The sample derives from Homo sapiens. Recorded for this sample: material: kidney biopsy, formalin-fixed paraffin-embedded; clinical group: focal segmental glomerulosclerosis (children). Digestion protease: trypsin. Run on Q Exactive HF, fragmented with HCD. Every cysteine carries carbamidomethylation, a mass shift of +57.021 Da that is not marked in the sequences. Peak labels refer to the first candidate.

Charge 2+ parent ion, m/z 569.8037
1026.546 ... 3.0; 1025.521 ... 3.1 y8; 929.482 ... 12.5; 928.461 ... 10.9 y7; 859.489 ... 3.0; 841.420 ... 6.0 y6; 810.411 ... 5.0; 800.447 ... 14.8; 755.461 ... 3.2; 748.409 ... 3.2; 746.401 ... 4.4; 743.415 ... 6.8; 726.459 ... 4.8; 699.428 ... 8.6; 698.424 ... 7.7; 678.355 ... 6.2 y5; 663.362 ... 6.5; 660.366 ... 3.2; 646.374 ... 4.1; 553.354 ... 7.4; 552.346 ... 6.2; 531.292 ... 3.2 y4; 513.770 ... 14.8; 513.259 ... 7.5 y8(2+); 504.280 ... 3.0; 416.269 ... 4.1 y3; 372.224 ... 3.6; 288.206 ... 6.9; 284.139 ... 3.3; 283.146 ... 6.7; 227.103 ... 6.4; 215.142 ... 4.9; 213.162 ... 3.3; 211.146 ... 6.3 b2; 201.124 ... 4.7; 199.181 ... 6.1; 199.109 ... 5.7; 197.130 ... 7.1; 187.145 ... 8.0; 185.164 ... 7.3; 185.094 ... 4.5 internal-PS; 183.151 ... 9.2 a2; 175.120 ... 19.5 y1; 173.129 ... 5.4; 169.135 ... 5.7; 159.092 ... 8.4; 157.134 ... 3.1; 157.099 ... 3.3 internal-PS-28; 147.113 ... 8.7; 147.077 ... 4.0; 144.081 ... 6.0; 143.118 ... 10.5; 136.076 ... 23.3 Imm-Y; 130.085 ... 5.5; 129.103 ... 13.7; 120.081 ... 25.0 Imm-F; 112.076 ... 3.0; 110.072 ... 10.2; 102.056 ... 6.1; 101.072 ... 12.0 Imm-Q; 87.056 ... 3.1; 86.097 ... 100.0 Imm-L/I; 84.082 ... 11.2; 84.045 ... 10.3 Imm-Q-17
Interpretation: LPSYFDLQR, probability 99%
Modified residues: none; Molecular formula: C53H79N13O15; Theoretical neutral mass: 1137.5819 Da; Mass error: +9.6 ppm; Explained intensity: 46%; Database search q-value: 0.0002